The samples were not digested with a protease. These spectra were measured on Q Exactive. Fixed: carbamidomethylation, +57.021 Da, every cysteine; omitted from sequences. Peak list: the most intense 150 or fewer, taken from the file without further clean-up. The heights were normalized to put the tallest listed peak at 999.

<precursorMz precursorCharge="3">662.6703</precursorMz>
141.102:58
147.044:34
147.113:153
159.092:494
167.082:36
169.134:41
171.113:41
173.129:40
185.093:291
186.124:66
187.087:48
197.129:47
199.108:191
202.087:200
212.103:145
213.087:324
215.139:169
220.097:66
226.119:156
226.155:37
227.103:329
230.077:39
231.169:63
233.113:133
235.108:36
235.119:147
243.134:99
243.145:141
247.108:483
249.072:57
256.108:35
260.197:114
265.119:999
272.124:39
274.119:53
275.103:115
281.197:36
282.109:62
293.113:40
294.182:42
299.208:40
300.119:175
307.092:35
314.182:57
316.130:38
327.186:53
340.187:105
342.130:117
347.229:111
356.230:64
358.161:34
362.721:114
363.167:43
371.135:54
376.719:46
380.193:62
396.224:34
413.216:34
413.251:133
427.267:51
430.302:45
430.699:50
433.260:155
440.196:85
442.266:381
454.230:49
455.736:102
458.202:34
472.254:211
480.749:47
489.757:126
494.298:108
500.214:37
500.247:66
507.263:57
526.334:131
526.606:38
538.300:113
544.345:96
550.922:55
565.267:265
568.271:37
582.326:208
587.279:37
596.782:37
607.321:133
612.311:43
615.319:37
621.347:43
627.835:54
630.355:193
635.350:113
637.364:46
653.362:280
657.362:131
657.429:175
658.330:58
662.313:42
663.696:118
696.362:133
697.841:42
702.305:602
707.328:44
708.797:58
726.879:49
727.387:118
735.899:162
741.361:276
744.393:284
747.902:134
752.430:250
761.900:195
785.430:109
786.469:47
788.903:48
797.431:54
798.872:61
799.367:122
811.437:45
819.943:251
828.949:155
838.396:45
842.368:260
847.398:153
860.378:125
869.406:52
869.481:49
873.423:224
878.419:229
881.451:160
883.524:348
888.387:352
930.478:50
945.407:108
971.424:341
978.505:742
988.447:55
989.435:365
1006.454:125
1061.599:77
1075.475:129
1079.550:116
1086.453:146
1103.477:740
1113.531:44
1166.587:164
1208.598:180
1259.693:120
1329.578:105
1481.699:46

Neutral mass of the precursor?
Mass (neutral) 1984.989 Da, computed as (m/z − 1.00728) × 3.

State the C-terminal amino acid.
Leucine or isoleucine, symbol L/I.

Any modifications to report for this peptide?
No modifications to list.

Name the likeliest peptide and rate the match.
DDIRSDWTNPEINKAVL
P(correct): 0.99

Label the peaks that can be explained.
1103.477 b_9+, 702.305 b_6+, 159.092 immonium W, 442.266 y_8++, 989.435 b_8+, 888.387 b_7+, 883.524 y_8+, 971.424 b_8-H2O+, 653.362 internal PEINKA, 878.419 b_15++, 472.254 a_4+, 582.326 internal PEINK, 657.429 y_6+, 433.260 y_8-H2O++, 1086.453 b_9-NH3+, 413.251 internal NKAV, 1075.475 a_9+, 1329.578 b_11+, 340.187 internal PEI, 544.345 y_5+, 500.247 b_4+, 356.230 internal INK, 231.169 y_2+, 314.182 internal NKA, 869.406 b_15-H2O++, 427.267 internal INKA, 454.230 internal NPEI, 786.469 y_7+, 430.302 y_4+, 299.208 internal KAV, 587.279 b_5+

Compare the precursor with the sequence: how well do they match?
Calculation gives m/z 662.6691, hence an error of +1.8 ppm.

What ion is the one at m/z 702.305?
That peak, m/z 702.305, is b_6+: the first 6 residues (DDIRSD), charge 1+.

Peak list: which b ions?
b4, b5, b6, b7, b8, b9, b11 and b15.

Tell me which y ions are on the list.
y2, y4, y5, y6, y7 and y8.